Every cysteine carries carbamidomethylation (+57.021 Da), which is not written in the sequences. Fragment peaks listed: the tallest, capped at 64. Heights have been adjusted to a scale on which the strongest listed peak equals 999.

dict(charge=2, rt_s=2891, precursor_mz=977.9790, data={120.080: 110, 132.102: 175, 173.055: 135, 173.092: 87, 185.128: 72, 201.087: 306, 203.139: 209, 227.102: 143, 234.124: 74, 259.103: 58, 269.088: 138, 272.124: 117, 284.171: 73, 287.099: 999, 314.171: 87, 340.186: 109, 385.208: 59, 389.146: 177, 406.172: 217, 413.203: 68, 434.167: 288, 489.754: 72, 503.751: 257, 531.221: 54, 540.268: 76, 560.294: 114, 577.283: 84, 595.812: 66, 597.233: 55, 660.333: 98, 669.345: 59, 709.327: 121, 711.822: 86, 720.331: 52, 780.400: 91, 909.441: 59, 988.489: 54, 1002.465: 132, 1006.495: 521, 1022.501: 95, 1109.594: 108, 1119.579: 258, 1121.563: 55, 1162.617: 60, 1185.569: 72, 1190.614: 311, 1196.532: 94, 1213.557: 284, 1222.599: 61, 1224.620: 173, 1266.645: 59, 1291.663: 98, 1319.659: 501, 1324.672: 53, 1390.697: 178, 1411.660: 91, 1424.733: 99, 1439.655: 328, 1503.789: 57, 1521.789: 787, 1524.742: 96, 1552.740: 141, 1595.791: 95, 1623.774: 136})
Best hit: DGNFPTVDRPNPEIAEAL
Assignment confidence: 0.99
Other contenders: none in contention
Formula: C85H131N23O30
Theoretical neutral mass: 1953.9432 Da
Share of listed intensity explained: 62%
Backbone bonds with an ion: 13 of 17
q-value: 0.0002
Order taken from the database: D1-G2, T6-V7, P10-N11, P12-E13
Assignments: 120.080 imm F, 132.102 y1+, 173.055 b2+, 173.092 AE-CO internal, 185.128 y2-H2O+, 201.087 AE internal, 203.139 y2+, 227.102 PE internal, 259.103 a3+, 269.088 b3-H2O+, 272.124 AEA internal, 287.099 b3+, 314.171 y3-H2O+, 340.186 PEI internal, 385.208 y4-H2O+, 406.172 a4+, 413.203 PTVD internal, 434.167 b4+, 531.221 b5+, 540.268 PEIAE internal, 711.822 b13-NH3++, 720.331 b13++, 1002.465 b9+, 1109.594 y10+, 1185.569 a11+, 1196.532 b11-NH3+, 1213.557 b11+, 1224.620 y11+, 1411.660 a13+, 1424.733 y13+, 1439.655 b13+, 1503.789 y14-H2O+, 1521.789 y14+, 1524.742 a14+, 1552.740 b14+, 1623.774 b15+

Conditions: The sample was taken from Prevotella intermedia ATCC 25611 = DSM 20706. Sample details: strain: ATCC 25611. Digestion enzyme: trypsin. Analysis was carried out on Orbitrap Fusion Lumos.